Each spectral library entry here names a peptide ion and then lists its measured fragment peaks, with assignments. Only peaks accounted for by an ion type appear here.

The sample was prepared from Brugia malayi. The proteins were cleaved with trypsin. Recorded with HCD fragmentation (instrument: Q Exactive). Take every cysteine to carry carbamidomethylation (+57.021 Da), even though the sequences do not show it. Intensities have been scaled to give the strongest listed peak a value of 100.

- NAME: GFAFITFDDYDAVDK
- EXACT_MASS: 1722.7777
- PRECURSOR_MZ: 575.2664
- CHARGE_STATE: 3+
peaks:
120.081, 100 "F immonium"; 129.102, 4 "y1-H2O+"; 130.086, 3 "y1-NH3+"; 136.075, 26 "Y immonium"; 147.112, 7 "y1+"; 177.102, 40 "a2+";
205.097, 19 "b2+"; 251.102, 13 "int. DY-CO"; 262.139, 12 "y2+"; 276.133, 15 "b3+"; 279.097, 4 "int. DY"; 394.123, 5 "int. DDY";
547.271, 13 "y5+"; 710.334, 5 "y6+"; 825.361, 4 "y7+"; 940.388, 14 "y8+"
//
Estimated confidence: 99%